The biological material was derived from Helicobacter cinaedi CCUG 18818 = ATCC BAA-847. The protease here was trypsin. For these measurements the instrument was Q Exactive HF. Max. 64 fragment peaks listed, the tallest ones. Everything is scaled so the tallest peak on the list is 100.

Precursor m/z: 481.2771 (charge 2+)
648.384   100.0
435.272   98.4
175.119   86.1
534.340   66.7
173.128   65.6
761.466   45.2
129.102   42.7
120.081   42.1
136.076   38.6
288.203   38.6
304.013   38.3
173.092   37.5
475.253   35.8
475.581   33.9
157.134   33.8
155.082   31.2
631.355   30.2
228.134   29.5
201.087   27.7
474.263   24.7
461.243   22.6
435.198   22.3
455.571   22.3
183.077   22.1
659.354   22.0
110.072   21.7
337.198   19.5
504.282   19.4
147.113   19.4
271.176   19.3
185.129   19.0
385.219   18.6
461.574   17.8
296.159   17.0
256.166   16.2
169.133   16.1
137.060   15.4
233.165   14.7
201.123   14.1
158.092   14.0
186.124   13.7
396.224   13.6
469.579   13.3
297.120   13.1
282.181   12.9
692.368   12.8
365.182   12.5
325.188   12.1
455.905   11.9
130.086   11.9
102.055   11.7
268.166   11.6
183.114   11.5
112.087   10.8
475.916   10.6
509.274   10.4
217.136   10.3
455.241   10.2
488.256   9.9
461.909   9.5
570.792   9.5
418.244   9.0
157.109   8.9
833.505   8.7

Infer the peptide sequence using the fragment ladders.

Neutral mass 960.540 Da (precursor m/z 481.2771, 2+).

From a start of water plus a proton (19.018), the y ions read from the C-terminal end:
y1 175.119: +156.101 = R
y2 288.203: +113.084 = L/I
y3 435.272: +147.069 = F
y4 534.340: +99.068 = V
y5 648.384: +114.044 = N
y6 761.466: +113.082 = L/I
From the last y ion up to MH+: 200.08 = a gap (could be A + E, in either order)

Combined: <200.08>LNVFLR. These steps give only the mass of each gap. Mass does not tell L from I, so L stands for either.

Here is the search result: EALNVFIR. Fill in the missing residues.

EA accounts for the 200.08 gap (calc. 200.080).
Its calculated mass is 960.539 Da, and the precursor gives 960.540.

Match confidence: 0.99
Fragment matches:
a1 102.055
Imm-R-NH3 112.087
Imm-F 120.081
y1-H2O 157.109
internal AL-CO 157.134
y1-NH3 158.092
a2 173.092
y1 175.119
b2-H2O 183.077
internal AL 185.129
b2 201.087
internal LN 228.134
y2-NH3 271.176
y2 288.203
b3-H2O 296.159
y3-NH3 418.244
y3 435.272
b5-H2O 509.274
y4 534.340
y5-NH3 631.355
y5 648.384
y6 761.466